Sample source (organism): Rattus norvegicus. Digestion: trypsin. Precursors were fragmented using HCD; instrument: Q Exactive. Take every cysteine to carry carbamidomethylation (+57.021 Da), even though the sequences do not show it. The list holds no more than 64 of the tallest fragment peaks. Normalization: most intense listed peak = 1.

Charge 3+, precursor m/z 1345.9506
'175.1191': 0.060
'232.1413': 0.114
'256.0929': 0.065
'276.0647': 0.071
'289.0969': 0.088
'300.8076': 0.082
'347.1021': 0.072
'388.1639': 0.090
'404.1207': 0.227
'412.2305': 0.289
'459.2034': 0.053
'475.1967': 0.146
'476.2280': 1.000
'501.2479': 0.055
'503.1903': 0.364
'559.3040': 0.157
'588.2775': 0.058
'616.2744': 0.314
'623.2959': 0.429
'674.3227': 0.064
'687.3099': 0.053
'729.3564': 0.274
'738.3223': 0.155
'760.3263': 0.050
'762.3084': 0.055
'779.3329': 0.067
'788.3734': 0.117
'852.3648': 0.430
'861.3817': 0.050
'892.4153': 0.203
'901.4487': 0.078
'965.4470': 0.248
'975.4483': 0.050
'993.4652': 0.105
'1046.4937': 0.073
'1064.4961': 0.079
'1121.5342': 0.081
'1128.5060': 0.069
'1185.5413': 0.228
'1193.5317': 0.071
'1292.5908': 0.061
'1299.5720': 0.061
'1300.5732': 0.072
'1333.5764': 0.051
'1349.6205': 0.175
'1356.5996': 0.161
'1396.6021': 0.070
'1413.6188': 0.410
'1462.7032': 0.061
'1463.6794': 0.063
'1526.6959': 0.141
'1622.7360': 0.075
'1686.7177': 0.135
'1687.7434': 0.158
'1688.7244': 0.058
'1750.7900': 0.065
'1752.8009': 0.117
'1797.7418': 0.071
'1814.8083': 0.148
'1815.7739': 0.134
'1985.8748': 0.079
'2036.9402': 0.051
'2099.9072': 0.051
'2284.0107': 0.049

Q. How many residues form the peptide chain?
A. Residues: 37.

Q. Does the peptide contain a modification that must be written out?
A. Yes, this peptide carries oxidation on M35.

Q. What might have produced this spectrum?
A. DCAGVILYTAECATQVALDGIQCLGGNGYINDFPM[+15.9949]GR, 99%

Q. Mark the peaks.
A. y(4) at 476.2280, y(7) at 852.3648, y(5) at 623.2959, y(13) at 1413.6188, b(5) at 503.1903, b(6) at 616.2744, y(4)-CH4SO at 412.2305, b(7) at 729.3564, y(8) at 965.4470, y(10) at 1185.5413, b(4) at 404.1207, b(8) at 892.4153, y(13)-CH4SO at 1349.6205, y(12) at 1356.5996, y(6) at 738.3223, y(16) at 1814.8083, a(5) at 475.1967, y(14) at 1526.6959, y(15) at 1686.7177, b(16) at 1752.8009, y(2) at 232.1413, b(9) at 993.4652, int CAGV at 388.1639, int QC at 289.0969, y(10)-CH4SO at 1121.5342, b(10) at 1064.4961, y(8)-CH4SO at 901.4487, y(15)-CH4SO at 1622.7360, b(10)-H2O at 1046.4937, b(3) at 347.1021, y(11) 13C at 1300.5732, y(16)-NH3 at 1797.7418, b(2) at 276.0647, b(11) at 1193.5317, y(13)-NH3 at 1396.6021, y(9) at 1128.5060, y(16)-CH4SO at 1750.7900, y(6)-CH4SO at 674.3227, y(11) at 1299.5720, y(12)-CH4SO at 1292.5908, y(14)-CH4SO at 1462.7032, y(1) at 175.1191, a(6) at 588.2775, y(4)-NH3 at 459.2034, y(19) at 2099.9072, b(9)-H2O at 975.4483, y(21) at 2284.0107